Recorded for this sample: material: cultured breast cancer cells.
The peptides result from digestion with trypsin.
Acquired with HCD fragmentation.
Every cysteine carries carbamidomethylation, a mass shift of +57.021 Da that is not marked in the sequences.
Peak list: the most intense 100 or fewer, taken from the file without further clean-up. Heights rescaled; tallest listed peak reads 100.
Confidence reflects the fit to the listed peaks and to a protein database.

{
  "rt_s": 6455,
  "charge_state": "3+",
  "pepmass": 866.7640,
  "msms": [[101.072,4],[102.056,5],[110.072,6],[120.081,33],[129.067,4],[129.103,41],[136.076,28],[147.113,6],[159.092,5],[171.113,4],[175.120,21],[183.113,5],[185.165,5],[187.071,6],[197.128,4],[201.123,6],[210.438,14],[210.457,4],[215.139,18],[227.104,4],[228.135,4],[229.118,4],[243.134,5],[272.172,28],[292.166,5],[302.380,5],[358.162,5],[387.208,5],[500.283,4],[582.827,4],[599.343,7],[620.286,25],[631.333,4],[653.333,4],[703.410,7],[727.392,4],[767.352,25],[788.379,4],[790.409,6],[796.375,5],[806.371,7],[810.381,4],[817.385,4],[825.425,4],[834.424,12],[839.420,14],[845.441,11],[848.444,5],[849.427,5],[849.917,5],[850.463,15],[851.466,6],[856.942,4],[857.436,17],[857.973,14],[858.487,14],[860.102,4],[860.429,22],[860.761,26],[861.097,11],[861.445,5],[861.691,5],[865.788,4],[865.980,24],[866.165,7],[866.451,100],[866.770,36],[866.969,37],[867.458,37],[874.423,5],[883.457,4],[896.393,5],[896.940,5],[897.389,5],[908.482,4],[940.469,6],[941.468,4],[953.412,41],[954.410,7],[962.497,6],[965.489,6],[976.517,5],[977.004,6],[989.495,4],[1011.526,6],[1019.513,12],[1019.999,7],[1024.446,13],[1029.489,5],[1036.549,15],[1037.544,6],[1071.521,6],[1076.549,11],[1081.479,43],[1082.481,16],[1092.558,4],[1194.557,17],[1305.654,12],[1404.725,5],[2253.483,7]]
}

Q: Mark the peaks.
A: y1 +R 175.120, y5 620.286, y6 +F 767.352, y7 +E 896.393, y8 +G 953.412, y9 +A 1024.446, y10 +G 1081.479, y11 +I 1194.557, y16(2+) 896.940, y19(2+) +SYV 1071.521, b2 +EI 243.134, b3 +D 358.162, b11 1305.654, b11(2+) 653.333, b12 +V 1404.725, y18-NH3(2+) 1019.513, b7-H2O 788.379, a1 102.056, a2 215.139, immonium F 120.081, immonium Y 136.076, y7 13C 897.389, y8 13C 954.410, y10 13C 1082.481

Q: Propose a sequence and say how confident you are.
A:
- EIDVSYVKIEEVIGAGEFGEVCR	0.99

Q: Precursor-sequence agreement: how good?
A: From the calculated m/z, 866.7634, an error of +0.7 ppm follows.

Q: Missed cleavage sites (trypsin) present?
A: The peptide has 1, after K8.